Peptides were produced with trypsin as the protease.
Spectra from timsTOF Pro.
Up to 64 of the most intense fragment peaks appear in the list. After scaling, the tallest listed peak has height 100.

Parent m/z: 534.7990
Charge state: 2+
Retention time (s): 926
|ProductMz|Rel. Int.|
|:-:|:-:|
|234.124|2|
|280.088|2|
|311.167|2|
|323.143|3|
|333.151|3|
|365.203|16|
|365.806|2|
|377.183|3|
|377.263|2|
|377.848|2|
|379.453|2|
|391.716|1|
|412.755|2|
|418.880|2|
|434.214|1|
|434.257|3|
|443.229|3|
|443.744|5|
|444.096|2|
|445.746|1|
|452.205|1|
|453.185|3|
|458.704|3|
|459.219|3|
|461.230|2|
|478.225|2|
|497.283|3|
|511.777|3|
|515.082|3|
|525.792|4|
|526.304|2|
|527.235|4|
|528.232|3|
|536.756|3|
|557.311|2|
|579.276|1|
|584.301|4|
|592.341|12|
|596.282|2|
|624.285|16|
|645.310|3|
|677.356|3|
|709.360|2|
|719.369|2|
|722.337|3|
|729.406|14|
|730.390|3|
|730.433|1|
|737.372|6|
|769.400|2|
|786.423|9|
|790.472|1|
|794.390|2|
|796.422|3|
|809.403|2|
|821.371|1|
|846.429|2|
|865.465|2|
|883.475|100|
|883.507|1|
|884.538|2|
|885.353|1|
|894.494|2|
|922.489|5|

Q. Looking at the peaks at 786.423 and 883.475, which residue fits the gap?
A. gap=97.052; residue=proline (P); residue mass=97.053

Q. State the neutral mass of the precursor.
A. Using (m/z − 1.00728) × 2, the mass is 1067.583 Da.

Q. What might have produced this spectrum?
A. GKPGHGQFLK - confident

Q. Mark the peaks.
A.
323.143,internal-HGQ
365.203,y6++
525.792,parent-H2O++
592.341,y5
624.285,internal-PGHGQF
645.310,b7-NH3
729.406,y6
769.400,y7-NH3
786.423,y7
809.403,b8
883.475,y8
894.494,a9
922.489,b9

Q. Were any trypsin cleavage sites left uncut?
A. None.

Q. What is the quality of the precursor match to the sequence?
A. Since the calculated m/z is 534.8011, the error works out to -3.9 ppm.

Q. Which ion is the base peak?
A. The peak at m/z 883.475 is y8: the last 8 residues (PGHGQFLK), charge 1+.